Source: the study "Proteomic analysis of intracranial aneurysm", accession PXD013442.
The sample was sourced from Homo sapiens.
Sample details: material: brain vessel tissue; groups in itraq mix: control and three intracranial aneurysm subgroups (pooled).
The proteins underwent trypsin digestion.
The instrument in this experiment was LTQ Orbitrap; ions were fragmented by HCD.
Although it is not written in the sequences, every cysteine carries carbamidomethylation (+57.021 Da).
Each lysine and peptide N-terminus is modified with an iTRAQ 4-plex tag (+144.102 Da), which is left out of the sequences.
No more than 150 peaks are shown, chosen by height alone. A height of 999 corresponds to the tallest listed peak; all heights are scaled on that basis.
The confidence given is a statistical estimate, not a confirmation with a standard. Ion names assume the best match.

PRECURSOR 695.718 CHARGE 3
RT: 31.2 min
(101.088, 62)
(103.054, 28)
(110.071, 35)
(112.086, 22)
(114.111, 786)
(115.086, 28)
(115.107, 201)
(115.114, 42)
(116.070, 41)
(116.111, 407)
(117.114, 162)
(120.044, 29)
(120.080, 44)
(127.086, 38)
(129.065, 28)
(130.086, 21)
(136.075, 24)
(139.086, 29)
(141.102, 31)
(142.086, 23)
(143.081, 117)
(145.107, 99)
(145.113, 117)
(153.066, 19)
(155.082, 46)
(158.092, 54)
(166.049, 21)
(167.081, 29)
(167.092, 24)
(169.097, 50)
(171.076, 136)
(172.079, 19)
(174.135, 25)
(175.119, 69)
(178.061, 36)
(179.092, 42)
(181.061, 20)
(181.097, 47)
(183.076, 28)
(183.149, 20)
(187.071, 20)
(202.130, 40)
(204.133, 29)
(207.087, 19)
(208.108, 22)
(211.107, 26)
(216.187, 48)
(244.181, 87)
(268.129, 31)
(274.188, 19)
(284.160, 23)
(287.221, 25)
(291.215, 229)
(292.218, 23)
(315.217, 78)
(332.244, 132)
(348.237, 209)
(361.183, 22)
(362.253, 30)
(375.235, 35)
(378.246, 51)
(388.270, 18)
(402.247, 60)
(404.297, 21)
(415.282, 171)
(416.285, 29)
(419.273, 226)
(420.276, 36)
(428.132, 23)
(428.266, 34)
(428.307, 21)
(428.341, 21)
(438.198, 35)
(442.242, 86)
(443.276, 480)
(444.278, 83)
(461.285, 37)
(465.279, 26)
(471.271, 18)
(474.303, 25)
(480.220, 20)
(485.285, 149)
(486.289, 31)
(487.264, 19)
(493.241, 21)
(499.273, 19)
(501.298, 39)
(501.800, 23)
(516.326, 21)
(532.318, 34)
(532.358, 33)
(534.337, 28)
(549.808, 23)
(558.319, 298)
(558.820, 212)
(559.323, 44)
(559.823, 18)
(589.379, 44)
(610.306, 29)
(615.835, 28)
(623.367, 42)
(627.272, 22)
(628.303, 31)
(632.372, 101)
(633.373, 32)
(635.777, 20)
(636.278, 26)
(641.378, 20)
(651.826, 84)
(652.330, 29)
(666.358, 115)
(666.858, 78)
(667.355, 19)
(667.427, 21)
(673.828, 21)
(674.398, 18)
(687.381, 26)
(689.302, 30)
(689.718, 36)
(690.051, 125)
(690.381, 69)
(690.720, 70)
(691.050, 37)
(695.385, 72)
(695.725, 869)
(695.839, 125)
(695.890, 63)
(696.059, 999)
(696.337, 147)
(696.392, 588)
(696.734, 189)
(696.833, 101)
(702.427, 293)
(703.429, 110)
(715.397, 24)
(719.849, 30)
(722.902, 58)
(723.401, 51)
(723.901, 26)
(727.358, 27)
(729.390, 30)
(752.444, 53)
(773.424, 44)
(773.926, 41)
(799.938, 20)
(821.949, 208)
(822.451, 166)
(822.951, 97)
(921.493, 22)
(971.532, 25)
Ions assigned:
ion	m/z
y1 +R	175.119
y2 +V	274.188
y3 +T	375.235
y4 +V	474.303
y6 +GT	632.372
y7 +D(-h2o)	729.390
y8++ +K	501.298
y9++ +N	558.319
y10++ +D	615.835
y11++ +T	666.358
y12++ +I	722.902
y13++ +T	773.424
y14++ +P	821.949
y16++ +AQ	921.493
b1 +V	244.181
b2 +A	315.217
b3 +Q	443.276
b5 +PT	641.378
y1-NH3	158.092
y9-NH3++	549.808
b5-H2O	623.367
a1	216.187
a2	287.221
a3	415.282
parent-H2O+++	689.718
parent-NH3+++	690.051
parent+++	695.725
R-NH3 immonium	112.086
reporter	114.111
reporter	115.107
reporter	115.114
reporter	116.111
reporter	117.114
a3 isotope	416.285
b3 isotope	444.278
y8++ isotope	501.800
y9++ isotope	558.820
y9++ 2nd isotope	559.323
y9++ 3rd isotope	559.823
y6 isotope	633.373
y11++ isotope	666.858
y11++ 2nd isotope	667.355
parent-NH3+++ isotope	690.381
parent-NH3+++ 2nd isotope	690.720
parent-NH3+++ 3rd isotope	691.050
parent+++ isotope	696.059
parent+++ 2nd isotope	696.392
y12++ isotope	723.401
y12++ 2nd isotope	723.901
y13++ isotope	773.926
y14++ isotope	822.451
y14++ 2nd isotope	822.951
Top hit: VAQPTITDNKD(-h2o)GTVTVR (prob. 90%)
PTMs: dehydration on D11
Bonds covered: 15 of 16
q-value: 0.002
Order taken from the database: G12-T13